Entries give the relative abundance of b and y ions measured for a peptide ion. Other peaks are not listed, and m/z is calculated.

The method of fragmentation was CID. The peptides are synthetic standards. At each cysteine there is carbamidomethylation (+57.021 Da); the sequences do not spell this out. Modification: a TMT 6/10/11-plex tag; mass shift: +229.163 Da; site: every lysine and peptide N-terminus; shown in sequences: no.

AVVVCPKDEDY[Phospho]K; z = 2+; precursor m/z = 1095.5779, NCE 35
376.276 180 y1+
400.276 350 b2+
499.344 350 b3+
598.413 569 b4+
606.881 20 b7++
619.305 589 y2+
664.394 140 b8++
668.333 130 y6++
716.860 90 y7++
728.915 30 b9++
734.332 180 y3+
758.443 579 b5+
786.429 260 b10++
796.875 90 y8++
846.409 290 y9++
855.496 60 b6+
863.375 150 y4+
895.944 190 y10++
907.944 40 b11++
945.478 450 y11++
978.402 280 y5+
1212.754 240 b7+
1327.781 999 b8+
1335.660 300 y6+
1432.713 639 y7+
1456.823 160 b9+
1571.850 799 b10+
1592.743 170 y8+
1691.812 230 y9+
1790.880 170 y10+
1814.880 50 b11+
1889.948 50 y11+

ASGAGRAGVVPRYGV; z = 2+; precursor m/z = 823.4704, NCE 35
301.207 60 b1+
388.239 40 b2+
400.732 30 b7++
429.243 10 b8++
445.261 40 b3+
478.777 40 b9++
516.298 70 b4+
528.312 110 b10++
573.319 50 b5+
576.838 20 b11++
591.325 250 y5+
601.344 20 y12++
629.854 60 y13++
654.889 410 b12++
673.370 60 y14++
690.393 80 y6+
729.421 140 b6+
736.420 160 b13++
764.931 999 b14++
789.462 30 y7+
800.458 340 b7+
846.483 110 y8+
857.479 20 b8+
917.520 240 y9+
956.547 90 b9+
1055.616 370 b10+
1073.621 30 y10+
1130.643 10 y11+
1152.669 20 b11+
1258.702 10 y13+
1345.734 20 y14+
1471.833 110 b13+

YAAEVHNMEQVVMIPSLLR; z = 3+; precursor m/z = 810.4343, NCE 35
393.234 20 b1+
450.742 100 b6++
464.271 10 b2+
507.764 360 b7++
514.320 10 y9++
535.308 20 b3+
573.284 180 b8++
578.350 10 y10++
585.372 450 y5+
637.805 240 b9++
642.871 20 y11++
664.350 240 b4+
698.456 190 y6+
701.835 839 b10++
708.391 20 y12++
751.369 999 b11++
763.419 180 b5+
765.413 70 y13++
800.903 310 b12++
829.496 380 y7+
833.942 40 y14++
866.423 470 b13++
883.476 110 y15++
900.478 80 b6+
922.965 100 b14++
928.565 519 y8+
947.997 10 y16++
971.492 20 b15++
1014.521 30 b7+
1019.035 30 y18++
1027.633 240 y9+
1071.550 10 b17++
1128.092 30 b18++
1145.561 20 b8+
1155.692 130 y10+
1274.604 10 b9+
1284.734 80 y11+
1415.775 40 y12+
1529.818 30 y13+

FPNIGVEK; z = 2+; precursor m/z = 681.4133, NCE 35
376.276 140 y1+
377.239 390 b1+
505.318 110 y2+
588.334 70 b3+
604.387 50 y3+
661.408 250 y4+
701.418 90 b4+
758.440 40 b5+
774.492 80 y5+
857.508 50 b6+
888.535 40 y6+
985.588 999 y7+
986.551 260 b7+

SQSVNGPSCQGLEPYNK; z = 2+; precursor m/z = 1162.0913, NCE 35
376.276 80 y1+
445.261 50 b2+
490.319 100 y2+
532.293 100 b3+
631.361 140 b4+
653.382 40 y3+
745.404 250 b5+
750.435 999 y4+
802.426 150 b6+
846.914 20 y13++
879.477 160 y5+
899.478 10 b7+
939.964 10 y15++
986.510 70 b8+
992.561 50 y6+
1049.583 180 y7+
1146.541 30 b9+
1177.641 30 y8+
1274.600 120 b10+
1331.621 80 b11+
1337.672 70 y9+
1424.704 30 y10+
1444.705 190 b12+
1521.757 150 y11+
1573.748 669 b13+
1578.778 330 y12+
1670.801 10 b14+
1692.821 170 y13+
1791.890 30 y14+
1833.864 90 b15+
1878.922 20 y15+
1947.907 50 b16+